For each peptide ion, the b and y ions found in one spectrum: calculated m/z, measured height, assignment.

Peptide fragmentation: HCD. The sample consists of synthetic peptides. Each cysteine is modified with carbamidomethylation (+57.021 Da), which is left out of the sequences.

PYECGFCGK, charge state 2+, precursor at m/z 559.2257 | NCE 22
[
147.11 → 5 "y1"
204.13 → 11 "y2"
261.12 → 45 "b2"
364.16 → 10 "y3"
390.17 → 27 "b3"
510.70 → 11 "y8^2+"
511.23 → 2 "y4"
550.20 → 16 "b4"
568.25 → 19 "y5"
728.29 → 40 "y6"
754.29 → 6 "b6"
857.33 → 100 "y7"
914.32 → 6 "b7"
971.34 → 3 "b8"
1020.39 → 56 "y8"
]

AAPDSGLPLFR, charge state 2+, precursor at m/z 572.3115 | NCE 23
[
143.08 → 1 "b2"
501.27 → 100 "y9^2+"
532.32 → 6 "y4"
536.79 → 2 "y10^2+"
612.30 → 2 "b7"
702.43 → 2 "y6"
789.46 → 3 "y7"
904.49 → 2 "y8"
1001.54 → 4 "y9"
]

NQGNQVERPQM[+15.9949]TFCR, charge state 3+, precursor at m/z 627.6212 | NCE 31
[
175.12 → 4 "y1"
243.11 → 25 "b2"
300.13 → 6 "b3"
414.17 → 2 "b4"
478.21 → 5 "y7^2+"
482.22 → 2 "y3"
556.26 → 17 "y8^2+"
583.27 → 7 "y4"
620.78 → 41 "y9^2+"
670.32 → 35 "y10^2+"
730.30 → 2 "y5"
734.35 → 19 "y11^2+"
791.37 → 19 "y12^2+"
819.88 → 100 "y13^2+"
883.91 → 2 "y14^2+"
955.41 → 5 "y7"
]

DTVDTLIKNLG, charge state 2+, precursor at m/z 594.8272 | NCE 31
[
189.12 → 18 "y2"
217.08 → 100 "b2"
303.17 → 11 "y3"
316.15 → 25 "b3"
431.18 → 17 "b4"
431.26 → 93 "y4"
443.75 → 3 "b8^2+"
486.79 → 3 "y9^2+"
500.77 → 6 "b9^2+"
532.22 → 23 "b5"
544.35 → 66 "y5"
557.31 → 5 "b10^2+"
645.31 → 22 "b6"
657.43 → 29 "y6"
758.39 → 10 "b7"
758.48 → 25 "y7"
873.50 → 59 "y8"
886.49 → 6 "b8"
972.57 → 19 "y9"
1000.53 → 59 "b9"
]

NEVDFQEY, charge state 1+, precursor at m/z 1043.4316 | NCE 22
[
182.08 → 9 "y1"
244.09 → 30 "b2"
311.12 → 5 "y2"
343.16 → 37 "b3"
439.18 → 52 "y3"
458.19 → 50 "b4"
586.25 → 30 "y4"
605.26 → 60 "b5"
701.28 → 22 "y5"
733.32 → 78 "b6"
800.35 → 20 "y6"
862.36 → 100 "b7"
929.39 → 2 "y7"
]

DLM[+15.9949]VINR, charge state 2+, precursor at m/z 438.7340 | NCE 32
[
175.12 → 53 "y1"
229.12 → 26 "b2"
289.16 → 23 "y2"
324.68 → 6 "y5^2+"
376.15 → 29 "b3"
381.22 → 3 "y6^2+"
402.25 → 62 "y3"
501.31 → 100 "y4"
648.35 → 54 "y5"
]

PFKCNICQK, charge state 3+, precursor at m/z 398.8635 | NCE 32
[
147.11 → 24 "y1"
245.13 → 17 "b2"
267.13 → 2 "b4^2+"
275.17 → 14 "y2"
324.15 → 5 "b5^2+"
373.22 → 10 "b3"
380.69 → 6 "b6^2+"
435.20 → 100 "y3"
475.73 → 36 "y7^2+"
533.25 → 27 "b4"
548.29 → 24 "y4"
549.27 → 21 "y8^2+"
647.30 → 14 "b5"
662.33 → 19 "y5"
760.38 → 6 "b6"
822.36 → 74 "y6"
950.45 → 2 "y7"
]

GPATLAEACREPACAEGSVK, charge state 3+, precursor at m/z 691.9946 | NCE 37
[
147.11 → 50 "y1"
155.08 → 100 "b2"
226.12 → 53 "b3"
246.18 → 26 "y2"
327.17 → 23 "b4"
333.21 → 12 "y3"
390.23 → 44 "y4"
440.25 → 4 "b5"
511.29 → 2 "b6"
519.28 → 17 "y5"
590.31 → 13 "y6"
682.31 → 8 "y12^2+"
717.83 → 18 "y13^2+"
750.35 → 9 "y7"
782.35 → 29 "y14^2+"
817.87 → 66 "y15^2+"
821.38 → 4 "y8"
874.41 → 35 "y16^2+"
918.43 → 23 "y9"
924.93 → 32 "y17^2+"
960.45 → 23 "y18^2+"
1047.48 → 7 "y10"
1203.58 → 4 "y11"
1363.61 → 3 "y12"
1434.65 → 3 "y13"
1563.69 → 2 "y14"
1634.73 → 3 "y15"
]

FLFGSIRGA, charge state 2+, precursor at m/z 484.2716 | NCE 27
[
261.16 → 30 "b2"
354.20 → 8 "y7^2+"
408.23 → 1 "b3"
410.74 → 2 "y8^2+"
416.26 → 2 "y4"
503.29 → 6 "y5"
560.32 → 34 "y6"
707.38 → 100 "y7"
820.47 → 6 "y8"
821.47 → 3 "b7"
]

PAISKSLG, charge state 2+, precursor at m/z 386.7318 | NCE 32
[
169.10 → 100 "b2"
189.12 → 16 "y2"
276.16 → 4 "y3"
282.18 → 14 "b3"
292.67 → 7 "b6^2+"
349.22 → 6 "b7^2+"
369.21 → 11 "b4"
404.25 → 29 "y4"
491.28 → 58 "y5"
497.31 → 7 "b5"
584.34 → 9 "b6"
604.37 → 35 "y6"
675.40 → 43 "y7"
]

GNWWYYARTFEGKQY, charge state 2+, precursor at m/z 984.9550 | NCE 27
[
172.07 → 3 "b2"
182.08 → 3 "y1"
310.14 → 24 "y2"
358.15 → 44 "b3"
438.23 → 9 "y3"
495.26 → 24 "y4"
544.23 → 18 "b4"
624.30 → 6 "y5"
707.29 → 6 "b5"
713.34 → 3 "y11^2+"
771.37 → 3 "y6"
806.38 → 24 "y12^2+"
830.39 → 12 "b13^2+"
872.41 → 6 "y7"
894.42 → 100 "b14^2+"
899.42 → 18 "y13^2+"
956.44 → 3 "y14^2+"
1028.52 → 15 "y8"
1097.50 → 12 "b8"
1099.55 → 18 "y9"
1198.54 → 9 "b9"
1262.62 → 32 "y10"
1345.61 → 12 "b10"
1425.68 → 35 "y11"
1474.65 → 24 "b11"
1531.68 → 9 "b12"
1611.76 → 12 "y12"
1659.77 → 26 "b13"
]